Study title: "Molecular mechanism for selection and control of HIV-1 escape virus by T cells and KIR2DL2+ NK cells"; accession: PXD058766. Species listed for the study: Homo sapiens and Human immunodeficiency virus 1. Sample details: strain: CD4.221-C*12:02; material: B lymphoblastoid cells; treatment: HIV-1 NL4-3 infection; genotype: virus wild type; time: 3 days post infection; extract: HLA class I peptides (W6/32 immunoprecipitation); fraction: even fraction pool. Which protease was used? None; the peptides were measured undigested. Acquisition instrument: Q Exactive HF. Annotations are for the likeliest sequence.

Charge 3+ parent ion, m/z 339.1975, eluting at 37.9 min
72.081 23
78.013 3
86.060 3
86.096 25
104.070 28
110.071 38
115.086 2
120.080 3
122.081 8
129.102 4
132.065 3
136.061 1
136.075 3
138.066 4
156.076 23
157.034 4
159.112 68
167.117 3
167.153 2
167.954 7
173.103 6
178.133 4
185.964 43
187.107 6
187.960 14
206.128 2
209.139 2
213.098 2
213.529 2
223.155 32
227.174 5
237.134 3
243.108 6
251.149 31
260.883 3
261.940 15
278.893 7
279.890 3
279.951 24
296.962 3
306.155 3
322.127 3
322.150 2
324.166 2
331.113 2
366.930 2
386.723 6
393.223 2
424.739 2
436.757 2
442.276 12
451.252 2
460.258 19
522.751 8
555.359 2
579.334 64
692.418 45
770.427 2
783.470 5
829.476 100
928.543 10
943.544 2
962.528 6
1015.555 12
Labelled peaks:
y1	156.076
y2	213.098
y5	579.334
y6	692.418
y7	829.476
y8	928.543
b2	187.107
b3	324.166
y1-H2O	138.066
b3-H2O	306.155
a2	159.112
int(VH-CO)	209.139
int(HL-CO)	223.155
int(VH)	237.134
int(HL)	251.149
imm. V	72.081
imm. L/I	86.096
imm. H	110.071
Candidate sequences:
#1 SVHLPRIGH 0.99
PTMs: none
Chemical formula: C45H74N16O11
Precursor mass error: -1.6 ppm
Explained intensity: 62%
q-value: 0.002
Protein match: Chromodomain-helicase-DNA-binding protein 1-like (CHD1L, Q86WJ1)
Species: Homo sapiens